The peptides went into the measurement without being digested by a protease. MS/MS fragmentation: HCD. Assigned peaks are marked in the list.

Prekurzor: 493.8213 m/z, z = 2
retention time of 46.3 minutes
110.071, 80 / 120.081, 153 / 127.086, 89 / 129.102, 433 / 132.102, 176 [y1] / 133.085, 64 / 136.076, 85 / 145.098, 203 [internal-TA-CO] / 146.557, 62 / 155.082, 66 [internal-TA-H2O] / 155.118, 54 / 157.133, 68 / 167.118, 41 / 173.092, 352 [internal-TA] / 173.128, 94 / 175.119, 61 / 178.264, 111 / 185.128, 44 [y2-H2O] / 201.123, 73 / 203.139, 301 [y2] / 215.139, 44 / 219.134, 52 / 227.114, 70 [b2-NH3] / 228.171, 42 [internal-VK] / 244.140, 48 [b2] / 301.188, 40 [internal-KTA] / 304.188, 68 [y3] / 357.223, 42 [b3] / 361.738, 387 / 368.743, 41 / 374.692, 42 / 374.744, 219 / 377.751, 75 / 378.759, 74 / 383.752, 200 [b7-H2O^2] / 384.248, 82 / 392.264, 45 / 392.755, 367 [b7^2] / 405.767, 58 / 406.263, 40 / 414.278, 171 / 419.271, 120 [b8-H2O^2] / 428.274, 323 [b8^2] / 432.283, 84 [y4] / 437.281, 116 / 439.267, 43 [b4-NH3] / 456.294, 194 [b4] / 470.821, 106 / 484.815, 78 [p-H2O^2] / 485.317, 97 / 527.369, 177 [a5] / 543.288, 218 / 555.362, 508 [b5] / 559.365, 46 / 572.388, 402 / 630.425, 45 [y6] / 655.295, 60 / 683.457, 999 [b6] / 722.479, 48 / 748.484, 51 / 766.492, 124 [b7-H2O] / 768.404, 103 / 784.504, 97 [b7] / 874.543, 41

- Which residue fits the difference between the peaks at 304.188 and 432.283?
  Gap of 128.095 observed, consistent with residue mass 128.095 for lysine (K).

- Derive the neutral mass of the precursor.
  Taking the proton mass 1.00728 off the m/z and then multiplying by 2 gives 985.628 Da.

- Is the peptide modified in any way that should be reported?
  Negative.

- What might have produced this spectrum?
  SRLVVKTAL
Match probability: 99%

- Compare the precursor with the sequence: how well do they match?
  m/z (calc) = 493.8215; error = -0.4 ppm.

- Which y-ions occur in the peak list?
  y1, y2, y3, y4 and y6.

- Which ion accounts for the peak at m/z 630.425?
  m/z 630.425 is identified as y6, representing the last 6 residues (VVKTAL), charge 1+.